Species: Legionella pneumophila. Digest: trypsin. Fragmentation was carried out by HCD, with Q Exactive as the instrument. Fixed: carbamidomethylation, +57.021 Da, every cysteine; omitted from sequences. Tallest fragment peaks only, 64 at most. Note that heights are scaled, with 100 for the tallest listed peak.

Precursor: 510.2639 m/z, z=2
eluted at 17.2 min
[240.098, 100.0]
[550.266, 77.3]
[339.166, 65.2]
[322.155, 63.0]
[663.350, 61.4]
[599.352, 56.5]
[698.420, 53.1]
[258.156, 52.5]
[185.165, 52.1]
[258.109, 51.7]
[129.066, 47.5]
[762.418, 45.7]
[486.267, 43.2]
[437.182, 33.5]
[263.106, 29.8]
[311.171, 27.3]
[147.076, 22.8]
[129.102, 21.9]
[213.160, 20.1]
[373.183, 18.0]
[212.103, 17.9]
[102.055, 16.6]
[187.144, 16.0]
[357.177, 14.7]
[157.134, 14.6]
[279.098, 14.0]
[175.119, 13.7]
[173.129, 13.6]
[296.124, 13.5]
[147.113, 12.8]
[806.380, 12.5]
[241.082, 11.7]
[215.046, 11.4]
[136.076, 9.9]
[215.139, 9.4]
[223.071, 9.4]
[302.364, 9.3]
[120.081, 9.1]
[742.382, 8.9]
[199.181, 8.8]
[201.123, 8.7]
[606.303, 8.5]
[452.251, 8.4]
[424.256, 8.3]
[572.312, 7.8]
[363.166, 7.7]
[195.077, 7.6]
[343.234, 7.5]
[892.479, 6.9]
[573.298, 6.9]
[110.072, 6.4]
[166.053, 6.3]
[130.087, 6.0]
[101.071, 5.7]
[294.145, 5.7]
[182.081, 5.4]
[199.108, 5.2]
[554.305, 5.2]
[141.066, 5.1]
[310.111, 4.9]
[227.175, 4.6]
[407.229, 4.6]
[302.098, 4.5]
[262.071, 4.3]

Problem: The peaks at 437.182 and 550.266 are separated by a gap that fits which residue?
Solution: The residue mass of leucine or isoleucine (L/I) is 113.084, which matches the gap of 113.084.

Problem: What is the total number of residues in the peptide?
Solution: A total of 8 residues.

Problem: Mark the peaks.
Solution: y1 +R (175.119) | y2 +M[+15.9949] (322.155) | y3 +D (437.182) | y4 +I (550.266) | y5 +I (663.350) | y6 +V (762.418) | b2 +EQ (258.109) | b3 +V (357.177) | y2-CH4SO (258.156) | y3-CH4SO (373.183) | y4-CH4SO (486.267) | y5-CH4SO (599.352) | y6-CH4SO (698.420) | b2-H2O (240.098) | b2-NH3 (241.082) | b3-H2O (339.166) | b4-H2O (452.251) | a1 (102.055) | internal VI-CO (185.165) | internal II-CO (199.181) | internal VI (213.160) | internal II (227.175) | imm(Q) (101.071)

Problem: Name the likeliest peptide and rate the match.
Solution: EQVIIDM[+15.9949]R, probability 99%